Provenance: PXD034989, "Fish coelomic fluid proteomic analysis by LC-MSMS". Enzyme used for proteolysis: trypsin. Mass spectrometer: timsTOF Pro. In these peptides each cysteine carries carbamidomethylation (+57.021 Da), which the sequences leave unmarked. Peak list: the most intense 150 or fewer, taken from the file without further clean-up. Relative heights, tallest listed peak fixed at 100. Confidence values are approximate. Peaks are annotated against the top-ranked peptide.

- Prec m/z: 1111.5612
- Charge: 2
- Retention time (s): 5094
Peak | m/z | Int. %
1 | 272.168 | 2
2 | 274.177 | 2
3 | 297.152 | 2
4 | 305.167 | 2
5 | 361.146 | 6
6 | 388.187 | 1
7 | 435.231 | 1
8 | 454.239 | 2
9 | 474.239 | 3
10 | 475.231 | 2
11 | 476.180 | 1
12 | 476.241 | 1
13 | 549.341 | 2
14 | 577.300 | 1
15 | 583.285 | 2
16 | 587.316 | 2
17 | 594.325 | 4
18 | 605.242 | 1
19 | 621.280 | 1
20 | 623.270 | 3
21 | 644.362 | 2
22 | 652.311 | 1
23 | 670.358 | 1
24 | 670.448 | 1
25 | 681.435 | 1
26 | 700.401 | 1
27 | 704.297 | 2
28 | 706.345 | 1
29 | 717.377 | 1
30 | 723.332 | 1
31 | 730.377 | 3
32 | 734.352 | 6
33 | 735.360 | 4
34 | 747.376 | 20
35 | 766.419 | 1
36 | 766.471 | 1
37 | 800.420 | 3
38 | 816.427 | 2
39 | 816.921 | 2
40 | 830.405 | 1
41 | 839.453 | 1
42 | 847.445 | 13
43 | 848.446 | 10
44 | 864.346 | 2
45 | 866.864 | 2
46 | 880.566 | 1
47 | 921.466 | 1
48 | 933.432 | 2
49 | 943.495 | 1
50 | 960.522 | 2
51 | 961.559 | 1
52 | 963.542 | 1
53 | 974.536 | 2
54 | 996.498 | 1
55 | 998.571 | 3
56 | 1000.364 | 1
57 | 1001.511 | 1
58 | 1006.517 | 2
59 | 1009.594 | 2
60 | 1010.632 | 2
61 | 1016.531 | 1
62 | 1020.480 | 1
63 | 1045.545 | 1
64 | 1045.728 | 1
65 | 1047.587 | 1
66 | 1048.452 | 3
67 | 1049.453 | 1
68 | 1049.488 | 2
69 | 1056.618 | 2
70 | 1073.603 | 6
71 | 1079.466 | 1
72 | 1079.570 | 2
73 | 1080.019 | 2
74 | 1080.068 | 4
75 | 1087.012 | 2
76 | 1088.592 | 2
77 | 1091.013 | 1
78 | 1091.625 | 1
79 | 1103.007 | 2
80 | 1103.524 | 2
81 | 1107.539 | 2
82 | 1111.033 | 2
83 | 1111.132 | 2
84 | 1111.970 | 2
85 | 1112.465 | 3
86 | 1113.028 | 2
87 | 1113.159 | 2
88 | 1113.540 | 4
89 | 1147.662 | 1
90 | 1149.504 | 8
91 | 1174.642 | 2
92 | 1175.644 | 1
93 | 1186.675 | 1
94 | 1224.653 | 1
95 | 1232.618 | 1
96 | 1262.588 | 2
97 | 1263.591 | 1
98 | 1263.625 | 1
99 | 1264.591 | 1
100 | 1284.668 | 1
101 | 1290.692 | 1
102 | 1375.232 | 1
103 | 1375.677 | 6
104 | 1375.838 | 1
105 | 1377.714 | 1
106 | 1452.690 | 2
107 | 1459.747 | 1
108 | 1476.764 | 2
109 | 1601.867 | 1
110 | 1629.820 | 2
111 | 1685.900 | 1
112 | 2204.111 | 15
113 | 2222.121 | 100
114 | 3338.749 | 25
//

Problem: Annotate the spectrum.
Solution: y2 at 272.168, b3-CH4SO at 297.152, b3 at 361.146, y3 at 435.231, b4 at 474.239, b5 at 621.280, b6-CH4SO at 670.358, b6 at 734.352, b6 13C at 735.360, y6 at 747.376, b7-NH3 at 830.405, b7 at 847.445, b7 13C at 848.446, y8 at 933.432, b8-NH3 at 943.495, b8 at 960.522, y18-H2O++ at 1045.545, y9 at 1048.452, y9 13C at 1049.453, b9 at 1073.603, y10 at 1149.504, b10 at 1174.642, b10 13C at 1175.644, y11 at 1262.588, y11 13C at 1263.591, y11 13C2 at 1264.591, y12 at 1375.677, y14 at 1601.867

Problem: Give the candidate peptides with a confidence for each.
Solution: NM(+15.99)VLM(+15.99)IILLTDGEPNTYPR - 99%